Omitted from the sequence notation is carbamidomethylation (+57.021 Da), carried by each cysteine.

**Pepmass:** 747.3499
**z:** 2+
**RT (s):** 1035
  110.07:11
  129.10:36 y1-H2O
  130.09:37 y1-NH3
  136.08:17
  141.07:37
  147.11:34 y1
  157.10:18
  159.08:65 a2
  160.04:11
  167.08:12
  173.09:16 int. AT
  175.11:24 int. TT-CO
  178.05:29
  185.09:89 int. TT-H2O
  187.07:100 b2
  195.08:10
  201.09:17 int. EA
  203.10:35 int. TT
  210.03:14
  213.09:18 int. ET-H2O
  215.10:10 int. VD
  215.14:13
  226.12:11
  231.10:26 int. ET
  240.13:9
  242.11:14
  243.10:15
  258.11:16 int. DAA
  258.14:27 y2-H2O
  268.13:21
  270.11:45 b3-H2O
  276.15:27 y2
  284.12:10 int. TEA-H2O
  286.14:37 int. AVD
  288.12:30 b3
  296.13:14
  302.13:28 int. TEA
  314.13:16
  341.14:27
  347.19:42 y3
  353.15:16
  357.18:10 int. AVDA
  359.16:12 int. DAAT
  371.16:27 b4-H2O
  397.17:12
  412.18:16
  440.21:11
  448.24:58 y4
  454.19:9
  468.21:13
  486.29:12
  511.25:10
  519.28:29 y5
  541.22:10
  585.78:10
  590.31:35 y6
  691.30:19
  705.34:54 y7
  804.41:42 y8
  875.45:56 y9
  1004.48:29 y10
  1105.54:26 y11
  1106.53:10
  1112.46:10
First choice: GETTTEAVDAATAEK [99%]
Modifications: none
Formula: C60H100N16O28
Monoisotopic mass: 1492.6893 Da
Precursor error: -2.7 ppm
Cleavages seen: 13 of 14
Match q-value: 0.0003
Taxon: Streptococcus sp.
Order not fixed by the main ion series: G1-E2

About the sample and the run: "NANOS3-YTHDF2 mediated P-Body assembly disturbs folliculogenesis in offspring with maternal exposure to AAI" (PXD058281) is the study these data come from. The sample was sourced from Mus musculus. Sample details: extract: DDX6 immunoprecipitation. Digestion enzyme: trypsin. Instrument: Q Exactive HF; fragmentation: HCD.